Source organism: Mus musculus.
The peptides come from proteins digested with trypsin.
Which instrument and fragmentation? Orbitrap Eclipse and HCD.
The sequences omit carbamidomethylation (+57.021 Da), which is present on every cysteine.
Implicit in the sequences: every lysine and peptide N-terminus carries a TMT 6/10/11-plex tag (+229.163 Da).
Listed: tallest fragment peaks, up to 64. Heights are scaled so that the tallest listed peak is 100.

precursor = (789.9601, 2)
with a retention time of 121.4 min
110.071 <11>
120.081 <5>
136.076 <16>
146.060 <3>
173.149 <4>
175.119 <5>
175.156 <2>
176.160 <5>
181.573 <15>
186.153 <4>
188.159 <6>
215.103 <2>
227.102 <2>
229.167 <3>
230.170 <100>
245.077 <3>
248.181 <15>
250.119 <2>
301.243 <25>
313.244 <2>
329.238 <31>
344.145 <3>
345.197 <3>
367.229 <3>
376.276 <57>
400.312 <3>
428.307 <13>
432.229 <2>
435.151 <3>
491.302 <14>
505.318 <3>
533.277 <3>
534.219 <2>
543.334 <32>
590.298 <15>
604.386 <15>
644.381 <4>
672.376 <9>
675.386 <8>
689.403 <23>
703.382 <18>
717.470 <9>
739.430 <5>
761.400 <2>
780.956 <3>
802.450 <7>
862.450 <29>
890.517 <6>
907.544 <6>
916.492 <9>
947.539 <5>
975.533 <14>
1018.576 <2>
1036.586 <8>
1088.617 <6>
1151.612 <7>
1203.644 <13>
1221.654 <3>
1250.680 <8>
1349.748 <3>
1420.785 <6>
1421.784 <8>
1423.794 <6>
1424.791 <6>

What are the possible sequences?
VVDEW[Trp->Kynurenin]LLDK
Confidence in the match: 0.90

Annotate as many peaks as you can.
tag ion 230.170; y1 376.276; b3 543.334; b1 329.238; b5 862.450; a1 301.243; y3 604.386; b6 975.533; y2 491.302; b2 428.307; b8 1203.644; y4 717.470; b4 672.376; y6 1036.586; y8 1250.680; y7 1151.612; y5-NH3 890.517; b7 1088.617; y5 907.544; a6 947.539; a4 644.381; int(DE) 245.077; int(DEW[Trp->Kynurenin]) 435.151; int(VDE) 344.145; p-H2O^2 780.956; a2 400.312; y6-H2O 1018.576; int(VD) 215.103; int(VDEW[Trp->Kynurenin]) 534.219

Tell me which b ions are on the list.
b1, b2, b3, b4, b5, b6, b7 and b8.